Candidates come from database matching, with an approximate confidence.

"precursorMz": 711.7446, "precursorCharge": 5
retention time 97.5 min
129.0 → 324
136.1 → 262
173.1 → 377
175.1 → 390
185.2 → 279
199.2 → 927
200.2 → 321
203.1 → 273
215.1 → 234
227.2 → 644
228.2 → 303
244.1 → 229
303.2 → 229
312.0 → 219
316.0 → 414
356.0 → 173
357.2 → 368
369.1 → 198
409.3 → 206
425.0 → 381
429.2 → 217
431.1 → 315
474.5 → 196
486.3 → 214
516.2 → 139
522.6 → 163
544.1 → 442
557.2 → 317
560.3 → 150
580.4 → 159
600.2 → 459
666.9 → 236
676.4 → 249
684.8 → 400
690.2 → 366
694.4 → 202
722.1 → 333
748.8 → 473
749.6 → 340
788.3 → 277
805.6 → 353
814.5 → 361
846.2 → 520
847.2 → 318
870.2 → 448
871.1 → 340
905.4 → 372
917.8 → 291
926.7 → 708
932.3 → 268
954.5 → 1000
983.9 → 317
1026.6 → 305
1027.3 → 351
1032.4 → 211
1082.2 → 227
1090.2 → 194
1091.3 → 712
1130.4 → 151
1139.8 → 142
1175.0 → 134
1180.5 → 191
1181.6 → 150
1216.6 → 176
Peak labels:
m/z 175.1: y1 +R
m/z 425.0: y3 +HL
m/z 676.4: y5 +NH
m/z 748.8: y12^2
m/z 926.7: y15^2 +IEL
m/z 1026.6: y17^2 +SL
m/z 684.8: y17^3
m/z 1091.3: y18^2 +E
m/z 203.1: b2 +MA
m/z 316.0: b3 +L
m/z 429.2: b4 +I
m/z 215.1: b4^2
m/z 557.2: b5 +Q
m/z 788.3: y6-NH3
m/z 1082.2: y18-H2O^2
m/z 1032.4: a10
m/z 805.6: y6 or y13^2
Possible identities:
1) MALIQMGSVEEAIESLIELHNHDMGENHHLR picked at isotope +1 | 70%
2) MALIQMGSVEEAIESLIELHN(deam)HDMGENHHLR | 5%
Deamidation and a 13C precursor both add about 1 Da.
Precursor neutral mass: 3553.687 Da (M+1 peak)

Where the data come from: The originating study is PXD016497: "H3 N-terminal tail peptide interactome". Source organism: Xenopus laevis. Sample conditions: material: egg extract; extract: biotinylated H3.3 N-terminal tail peptide pull-down, streptavidin beads. The protein sample was treated with trypsin for digestion. Mass spectrometer: Orbitrap Fusion. Fragmentation method: HCD. The fragment scans are low resolution (about ±0.5 m/z).